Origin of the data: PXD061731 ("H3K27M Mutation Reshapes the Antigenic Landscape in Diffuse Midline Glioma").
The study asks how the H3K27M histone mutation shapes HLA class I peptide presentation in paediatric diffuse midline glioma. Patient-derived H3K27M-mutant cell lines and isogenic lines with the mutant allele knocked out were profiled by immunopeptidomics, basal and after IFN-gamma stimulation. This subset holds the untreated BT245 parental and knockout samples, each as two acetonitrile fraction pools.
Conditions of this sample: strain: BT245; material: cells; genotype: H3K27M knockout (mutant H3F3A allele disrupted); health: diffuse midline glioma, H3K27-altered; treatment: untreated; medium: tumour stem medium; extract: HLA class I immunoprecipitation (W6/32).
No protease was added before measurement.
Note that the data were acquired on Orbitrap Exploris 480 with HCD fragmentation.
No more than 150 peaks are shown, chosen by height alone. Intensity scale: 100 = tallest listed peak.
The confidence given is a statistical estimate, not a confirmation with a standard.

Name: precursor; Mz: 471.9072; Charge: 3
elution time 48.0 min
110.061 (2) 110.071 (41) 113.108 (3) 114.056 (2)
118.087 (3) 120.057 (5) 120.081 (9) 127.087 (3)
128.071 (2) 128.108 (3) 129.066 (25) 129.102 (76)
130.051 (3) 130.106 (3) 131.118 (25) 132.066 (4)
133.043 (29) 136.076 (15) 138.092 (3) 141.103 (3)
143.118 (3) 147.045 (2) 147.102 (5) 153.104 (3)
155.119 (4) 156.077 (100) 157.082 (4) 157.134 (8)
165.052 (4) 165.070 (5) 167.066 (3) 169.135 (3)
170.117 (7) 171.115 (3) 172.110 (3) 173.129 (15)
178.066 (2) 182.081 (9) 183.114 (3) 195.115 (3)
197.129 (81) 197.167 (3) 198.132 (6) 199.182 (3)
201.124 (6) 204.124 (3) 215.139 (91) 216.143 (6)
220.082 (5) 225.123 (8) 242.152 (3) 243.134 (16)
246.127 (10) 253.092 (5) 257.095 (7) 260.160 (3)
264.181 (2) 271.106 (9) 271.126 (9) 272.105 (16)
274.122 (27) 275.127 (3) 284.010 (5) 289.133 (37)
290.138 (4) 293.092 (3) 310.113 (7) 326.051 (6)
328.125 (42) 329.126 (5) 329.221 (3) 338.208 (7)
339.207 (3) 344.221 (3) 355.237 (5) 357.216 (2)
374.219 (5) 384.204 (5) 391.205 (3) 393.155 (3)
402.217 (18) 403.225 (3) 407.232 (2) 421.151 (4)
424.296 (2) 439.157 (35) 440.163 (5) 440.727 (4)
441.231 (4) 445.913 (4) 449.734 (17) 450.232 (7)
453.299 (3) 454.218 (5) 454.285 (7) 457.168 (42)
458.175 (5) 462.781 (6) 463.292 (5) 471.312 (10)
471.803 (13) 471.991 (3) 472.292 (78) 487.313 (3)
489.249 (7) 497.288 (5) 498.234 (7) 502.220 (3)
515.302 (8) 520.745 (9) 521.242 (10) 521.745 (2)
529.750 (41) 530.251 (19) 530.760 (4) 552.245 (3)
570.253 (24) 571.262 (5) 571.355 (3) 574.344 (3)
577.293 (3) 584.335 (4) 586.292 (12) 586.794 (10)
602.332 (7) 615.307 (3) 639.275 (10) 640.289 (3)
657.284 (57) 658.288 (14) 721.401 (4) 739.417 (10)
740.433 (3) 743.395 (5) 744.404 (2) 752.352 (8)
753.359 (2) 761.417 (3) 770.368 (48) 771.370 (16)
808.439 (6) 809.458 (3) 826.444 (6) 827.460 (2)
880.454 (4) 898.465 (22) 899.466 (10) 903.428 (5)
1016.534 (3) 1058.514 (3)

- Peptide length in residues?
  It has 12 residues.

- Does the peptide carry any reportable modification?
  Yes, report carbamidomethylation on C4.

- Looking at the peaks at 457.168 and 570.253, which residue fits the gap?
  The gap amounts to 113.085; the matching residue is leucine or isoleucine (L/I) at residue mass 113.084.

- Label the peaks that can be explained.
  110.071 H immonium, 133.043 C(cam) immonium, 156.077 y1, 157.082 y1 isotope, 173.129 int. LS-CO, 183.114 int. LS-H2O, 201.124 int. LS, 215.139 a2, 216.143 a2 isotope, 220.082 y4-H2O^2+, 225.123 b2-H2O, 243.134 b2, 246.127 int. LC(+57.02)-CO, 253.092 y2-H2O, 271.106 y2, 274.122 int. LC(+57.02), 275.127 int. LC(+57.02) isotope, 289.133 int. C(+57.02)K, 290.138 int. C(+57.02)K isotope, 310.113 y3-H2O, 328.125 y3, 329.126 y3 isotope, 329.221 int. KLS, 338.208 b3-H2O, 402.217 int. LC(+57.02)K, 439.157 y4-H2O, 440.163 y4-H2O isotope, 440.727 y8-H2O^2+, 441.231 y8-H2O^2+ isotope, 449.734 y8^2+, 450.232 y8^2+ isotope, 457.168 y4, 458.175 y4 isotope, 489.249 int. C(+57.02)KLS, 498.234 b4-H2O, 515.302 int. ILC(+57.02)K, 520.745 y9-H2O^2+, 521.242 y9-NH3^2+, 521.745 y9-NH3^2+ isotope, 529.750 y9^2+, 530.251 y9^2+ isotope, 552.245 y5-H2O, 570.253 y5, 577.293 y10-H2O^2+, 586.292 y10^2+, 586.794 y10^2+ isotope, 639.275 y6-H2O, 657.284 y6, 658.288 y6 isotope, 739.417 b6-H2O, 752.352 y7-H2O, 753.359 y7-H2O isotope, 770.368 y7, 771.370 y7 isotope, 826.444 b7-H2O, 880.454 y8-H2O, 898.465 y8, 899.466 y8 isotope

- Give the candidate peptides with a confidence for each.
  - EILC(+57.02)KLSLEGDH	99%

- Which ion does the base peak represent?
  The ion y1 accounts for m/z 156.077: the last residue (H), charge 1+.